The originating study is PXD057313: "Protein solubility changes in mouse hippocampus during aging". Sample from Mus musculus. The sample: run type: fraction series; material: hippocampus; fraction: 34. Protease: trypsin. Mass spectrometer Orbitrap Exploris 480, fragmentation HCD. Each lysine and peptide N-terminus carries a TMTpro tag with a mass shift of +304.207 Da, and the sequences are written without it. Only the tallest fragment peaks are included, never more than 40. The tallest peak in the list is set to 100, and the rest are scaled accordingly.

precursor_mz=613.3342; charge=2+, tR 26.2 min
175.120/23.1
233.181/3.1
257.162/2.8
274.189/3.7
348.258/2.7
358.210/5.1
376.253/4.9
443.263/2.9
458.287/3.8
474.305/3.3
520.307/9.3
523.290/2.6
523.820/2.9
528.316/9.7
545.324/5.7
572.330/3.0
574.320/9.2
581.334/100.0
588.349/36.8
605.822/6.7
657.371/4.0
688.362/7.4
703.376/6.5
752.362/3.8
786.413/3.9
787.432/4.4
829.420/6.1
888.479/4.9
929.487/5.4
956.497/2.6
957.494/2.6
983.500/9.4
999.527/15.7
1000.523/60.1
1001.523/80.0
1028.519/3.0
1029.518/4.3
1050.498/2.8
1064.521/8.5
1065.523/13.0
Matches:
  AM[Oxidation]DNVTVR 99%
Modified residues: oxidation on M2
Chemical formula: C44[13C]7H89N13[15N]2O17S
Monoisotopic mass: 1224.6457 Da
Precursor mass error: +6.6 ppm
Explained intensity: 46%
Residues whose order the peaks leave open: V5-T6
Peak labels: {"175.120": "y1", "274.189": "y2", "474.305": "y4", "588.349": "y5", "703.376": "y6", "376.253": "b1", "523.290": "b2", "752.362": "b4", "257.162": "y2-17", "358.210": "y3-17", "786.413": "y7-64", "574.320": "b3-64", "688.362": "b4-64", "787.432": "b5-64", "888.479": "b6-64", "348.258": "a1", "581.334": "precursor-64^2+"}